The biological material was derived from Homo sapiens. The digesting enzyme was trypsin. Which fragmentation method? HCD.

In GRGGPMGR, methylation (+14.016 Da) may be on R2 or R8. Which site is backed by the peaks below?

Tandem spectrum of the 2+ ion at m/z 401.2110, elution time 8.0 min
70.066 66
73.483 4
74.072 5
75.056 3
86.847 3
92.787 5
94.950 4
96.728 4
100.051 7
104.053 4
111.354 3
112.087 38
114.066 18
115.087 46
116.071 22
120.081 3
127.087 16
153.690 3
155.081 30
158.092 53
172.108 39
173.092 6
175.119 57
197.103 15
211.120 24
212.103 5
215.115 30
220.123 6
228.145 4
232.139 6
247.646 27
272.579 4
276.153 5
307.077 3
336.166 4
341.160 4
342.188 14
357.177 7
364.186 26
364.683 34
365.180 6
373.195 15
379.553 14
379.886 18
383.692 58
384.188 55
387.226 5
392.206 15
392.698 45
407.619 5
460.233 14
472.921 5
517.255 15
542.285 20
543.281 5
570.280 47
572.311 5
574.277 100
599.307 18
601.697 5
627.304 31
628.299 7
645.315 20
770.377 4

The observation of y1 at 175.119, b6 at 570.280 and y6 at 574.277 is consistent with R2 and inconsistent with R8. The site is R2, that is, GR(me)GGPMGR.

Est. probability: 99%
Fragment ions:
m/z 70.066: P immonium
m/z 104.053: M immonium
m/z 112.087: R-NH3 immonium
m/z 127.087: GP-CO internal
m/z 155.081: GP internal
m/z 158.092: y1-NH3
m/z 175.119: y1
m/z 211.120: b2-NH3
m/z 212.103: GGP internal
m/z 215.115: y2-NH3
m/z 220.123: b5++
m/z 228.145: b2
m/z 232.139: y2
m/z 342.188: b4
m/z 364.186: y7-NH3++
m/z 392.206: precursor-H2O++
m/z 392.698: precursor-NH3++
m/z 460.233: y4
m/z 517.255: y5
m/z 542.285: a6
m/z 570.280: b6
m/z 574.277: y6
m/z 599.307: a7
m/z 627.304: b7